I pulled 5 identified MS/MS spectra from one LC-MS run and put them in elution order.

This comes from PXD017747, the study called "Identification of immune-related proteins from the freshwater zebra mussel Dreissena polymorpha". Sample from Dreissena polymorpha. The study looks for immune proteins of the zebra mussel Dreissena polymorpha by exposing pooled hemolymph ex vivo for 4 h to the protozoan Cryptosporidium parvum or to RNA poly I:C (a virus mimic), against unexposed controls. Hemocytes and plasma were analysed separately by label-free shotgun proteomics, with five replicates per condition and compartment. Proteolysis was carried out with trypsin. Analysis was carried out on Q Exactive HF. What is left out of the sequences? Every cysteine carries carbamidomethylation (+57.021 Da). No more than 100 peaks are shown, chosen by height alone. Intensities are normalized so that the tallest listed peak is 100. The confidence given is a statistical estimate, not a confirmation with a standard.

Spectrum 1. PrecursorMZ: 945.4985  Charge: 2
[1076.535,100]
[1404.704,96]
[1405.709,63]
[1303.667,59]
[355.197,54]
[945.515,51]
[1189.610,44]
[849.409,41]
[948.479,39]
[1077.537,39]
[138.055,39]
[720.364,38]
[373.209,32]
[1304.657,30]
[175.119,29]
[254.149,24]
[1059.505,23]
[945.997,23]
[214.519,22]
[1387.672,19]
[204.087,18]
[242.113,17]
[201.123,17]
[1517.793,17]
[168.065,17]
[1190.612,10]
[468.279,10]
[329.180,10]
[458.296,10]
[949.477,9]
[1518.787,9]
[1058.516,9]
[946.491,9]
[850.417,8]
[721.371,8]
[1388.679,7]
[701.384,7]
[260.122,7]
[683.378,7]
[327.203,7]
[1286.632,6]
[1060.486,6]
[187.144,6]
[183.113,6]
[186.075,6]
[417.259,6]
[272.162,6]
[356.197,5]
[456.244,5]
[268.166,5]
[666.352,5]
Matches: {"LSATITNIQVESSENKR": "very strong"}
Fragment assignments: y1+ 175.119, b2-H2O+ 183.113, b2+ 201.123, int SAT-H2O 242.113, b3-H2O+ 254.149, int SAT 260.122, b3+ 272.162, int ITN 329.180, b4-H2O+ 355.197, int NIQ 356.197, b4+ 373.209, y3+ 417.259, b5-H2O+ 468.279, b7-H2O+ 683.378, b7+ 701.384, y6+ 720.364, y6+ M+1 721.371, y7+ 849.409, y7+ M+1 850.417, y8+ 948.479, y8+ M+1 949.477, y9-H2O+ 1058.516, y9-NH3+ 1059.505, y9+ 1076.535, y9+ M+1 1077.537, y10+ 1189.610, y10+ M+1 1190.612, y11-NH3+ 1286.632, y11+ 1303.667, y12-NH3+ 1387.672, y12-NH3+ M+1 1388.679, y12+ 1404.704, y12+ M+1 1405.709, y13+ 1517.793, y13+ M+1 1518.787

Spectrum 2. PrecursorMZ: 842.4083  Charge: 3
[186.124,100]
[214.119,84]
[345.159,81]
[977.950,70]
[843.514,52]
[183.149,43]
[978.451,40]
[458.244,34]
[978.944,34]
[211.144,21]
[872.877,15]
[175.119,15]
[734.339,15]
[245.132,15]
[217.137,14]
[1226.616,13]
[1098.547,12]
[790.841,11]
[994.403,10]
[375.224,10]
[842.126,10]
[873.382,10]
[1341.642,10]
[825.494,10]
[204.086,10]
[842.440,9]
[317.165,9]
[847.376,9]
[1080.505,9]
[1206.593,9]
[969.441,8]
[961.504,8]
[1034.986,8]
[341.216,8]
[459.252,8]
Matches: {"NVMLLPIGACDDGAHSQNEKIDK": "strong"}
Fragment assignments: int LP-CO 183.149, a2+ 186.124, int LP 211.144, b2+ 214.119, int ML-CO 217.137, int ML 245.132, a3+ 317.165, b3+ 345.159, y3+ 375.224, b4+ 458.244, y16++ 872.877, y16++ M+1 873.382, y8+ 961.504, y18-NH3++ 969.441, y18++ 977.950, y18++ M+1 978.451, y18++ M+2 978.944, y9+ 1098.547, y11+ 1226.616, y12+ 1341.642

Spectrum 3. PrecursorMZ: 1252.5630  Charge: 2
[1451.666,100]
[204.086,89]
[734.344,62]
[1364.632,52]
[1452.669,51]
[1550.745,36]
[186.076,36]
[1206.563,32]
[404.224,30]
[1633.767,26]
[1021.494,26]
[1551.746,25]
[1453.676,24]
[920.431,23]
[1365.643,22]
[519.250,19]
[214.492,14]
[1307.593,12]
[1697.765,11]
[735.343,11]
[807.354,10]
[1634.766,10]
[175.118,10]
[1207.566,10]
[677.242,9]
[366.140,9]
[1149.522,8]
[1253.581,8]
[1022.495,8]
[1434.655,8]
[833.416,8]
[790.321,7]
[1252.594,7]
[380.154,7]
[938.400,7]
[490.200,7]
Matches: {"STEFDNLM[+15.9949]VSGTGQTSVSQDQTR": "very strong"}
Fragment assignments: y1+ 175.118, y3+ 404.224, y4+ 519.250, b6-NH3+ 677.242, y6+ 734.344, y6+ M+1 735.343, b7-NH3+ 790.321, b7+ 807.354, y7+ 833.416, y8+ 920.431, y9+ 1021.494, y9+ M+1 1022.495, y21-H2O++ 1149.522, y11+ 1206.563, y11+ M+1 1207.566, y12+ 1307.593, y13+ 1364.632, y13+ M+1 1365.643, y14-NH3+ 1434.655, y14+ 1451.666, y14+ M+1 1452.669, y14+ M+2 1453.676, y15+ 1550.745, y15+ M+1 1551.746, y16-CH4SO+ 1633.767, y16-CH4SO+ M+1 1634.766, y16+ 1697.765

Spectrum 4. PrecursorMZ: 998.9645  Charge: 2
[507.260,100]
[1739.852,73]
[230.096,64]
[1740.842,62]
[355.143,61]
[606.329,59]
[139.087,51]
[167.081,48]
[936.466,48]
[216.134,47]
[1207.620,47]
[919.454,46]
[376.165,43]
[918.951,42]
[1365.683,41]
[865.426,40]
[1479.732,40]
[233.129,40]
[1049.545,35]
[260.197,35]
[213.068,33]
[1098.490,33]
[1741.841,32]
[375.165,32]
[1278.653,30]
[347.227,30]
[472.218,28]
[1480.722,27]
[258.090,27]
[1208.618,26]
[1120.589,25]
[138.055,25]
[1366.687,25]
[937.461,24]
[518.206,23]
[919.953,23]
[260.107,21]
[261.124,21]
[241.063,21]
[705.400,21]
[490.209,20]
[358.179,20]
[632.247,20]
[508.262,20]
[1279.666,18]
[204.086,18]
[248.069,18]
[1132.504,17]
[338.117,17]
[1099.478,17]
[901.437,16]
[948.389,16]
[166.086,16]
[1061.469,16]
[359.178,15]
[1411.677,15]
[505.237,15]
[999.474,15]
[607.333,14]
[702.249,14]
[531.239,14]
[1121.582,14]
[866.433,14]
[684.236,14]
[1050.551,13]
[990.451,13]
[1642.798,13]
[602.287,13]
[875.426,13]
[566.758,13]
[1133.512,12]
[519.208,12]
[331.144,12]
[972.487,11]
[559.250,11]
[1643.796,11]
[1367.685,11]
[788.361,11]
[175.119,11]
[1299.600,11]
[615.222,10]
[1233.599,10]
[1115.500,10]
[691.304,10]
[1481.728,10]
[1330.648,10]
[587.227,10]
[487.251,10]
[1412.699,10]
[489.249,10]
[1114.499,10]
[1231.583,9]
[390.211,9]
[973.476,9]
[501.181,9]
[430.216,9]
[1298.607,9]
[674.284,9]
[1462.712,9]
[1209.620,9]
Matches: {"CPPYNSASALACVVCSKI": "very strong"}
Fragment assignments: int SK 216.134, a2+ 230.096, int PY-CO 233.129, int CS 248.069, b2+ 258.090, int CV 260.107, y2+ 260.197, int PY 261.124, int ACV 331.144, y3+ 347.227, b3+ 355.143, int PPY 358.179, int CVV 359.178, int PYN 375.165, int CSK 376.165, int PPYN 472.218, y4-H2O+ 489.249, a4+ 490.209, y4+ 507.260, y4+ M+1 508.262, b4+ 518.206, int CVVC 519.208, int PPYNS 559.250, y5+ 606.329, y5+ M+1 607.333, b5-NH3+ 615.222, b5+ 632.247, b6-NH3+ 702.249, y6+ 705.400, y7+ 865.426, y7+ M+1 866.433, y17++ 918.951, y17++ M+1 919.454, y17++ M+2 919.953, y8+ 936.466, b9+ 948.389, precursor-NH3++ 990.451, y9+ 1049.545, y9+ M+1 1050.551, b10+ 1061.469, b11-H2O+ 1114.499, b11-NH3+ 1115.500, y10+ 1120.589, b11+ 1132.504, b11+ M+1 1133.512, y11+ 1207.620, y11+ M+1 1208.618, y11+ M+2 1209.620, y12+ 1278.653, y12+ M+1 1279.666, y13+ 1365.683, y13+ M+1 1366.687, y13+ M+2 1367.685, y14-NH3+ 1462.712, y14+ 1479.732, y15+ 1642.798, y15+ M+1 1643.796, y16+ 1739.852, y16+ M+1 1740.842, y16+ M+2 1741.841

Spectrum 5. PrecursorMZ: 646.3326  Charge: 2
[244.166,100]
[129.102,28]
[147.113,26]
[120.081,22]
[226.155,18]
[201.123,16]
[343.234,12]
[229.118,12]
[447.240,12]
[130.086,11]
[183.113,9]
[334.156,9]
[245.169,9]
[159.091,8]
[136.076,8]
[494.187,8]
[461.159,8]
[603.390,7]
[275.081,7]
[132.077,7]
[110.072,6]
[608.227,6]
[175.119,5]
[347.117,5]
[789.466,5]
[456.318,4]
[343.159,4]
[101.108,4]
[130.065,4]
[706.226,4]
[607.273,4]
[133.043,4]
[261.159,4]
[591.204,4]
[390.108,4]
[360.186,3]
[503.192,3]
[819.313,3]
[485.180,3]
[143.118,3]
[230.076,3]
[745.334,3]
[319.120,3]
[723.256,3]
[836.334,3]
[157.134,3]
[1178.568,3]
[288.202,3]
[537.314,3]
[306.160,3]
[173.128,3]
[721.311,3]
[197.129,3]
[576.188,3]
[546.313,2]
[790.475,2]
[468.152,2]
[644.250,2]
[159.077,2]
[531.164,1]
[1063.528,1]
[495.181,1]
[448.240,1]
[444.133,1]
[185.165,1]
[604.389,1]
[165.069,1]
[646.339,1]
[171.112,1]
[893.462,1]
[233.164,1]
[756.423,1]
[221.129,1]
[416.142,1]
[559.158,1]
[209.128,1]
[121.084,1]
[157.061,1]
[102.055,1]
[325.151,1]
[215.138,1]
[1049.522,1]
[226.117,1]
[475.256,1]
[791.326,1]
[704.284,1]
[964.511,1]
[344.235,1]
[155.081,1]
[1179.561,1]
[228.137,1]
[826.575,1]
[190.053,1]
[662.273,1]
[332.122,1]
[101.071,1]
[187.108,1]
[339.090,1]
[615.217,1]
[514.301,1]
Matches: {"LDNCWFLVPK": "strong"}
Fragment assignments: K immonium 101.108, F immonium 120.081, F immonium M+1 121.084, y1-H2O+ 129.102, y1-NH3+ 130.086, C(cam) immonium 133.043, y1+ 147.113, W immonium 159.091, int VP 197.129, a2+ 201.123, y2-H2O+ 226.155, b2+ 229.118, int DN 230.076, int FL-CO 233.164, y2+ 244.166, y2+ M+1 245.169, int FL 261.159, int NC 275.081, int WF-CO 306.160, int CW-CO 319.120, b3-H2O+ 325.151, int WF 334.156, b3+ 343.159, y3+ 343.234, y3+ M+1 344.235, int CW 347.117, int DNC 390.108, int WFL 447.240, int WFL M+1 448.240, y4+ 456.318, int NCW 461.159, y7++ 475.256, b4-H2O+ 485.180, int CWF 494.187, b4+ 503.192, int DNCW 576.188, y5+ 603.390, y5+ M+1 604.389, int CWFL 607.273, int NCWF 608.227, y6+ 789.466, y6+ M+1 790.475, b6-NH3+ 819.313, b6+ 836.334, y9+ 1178.568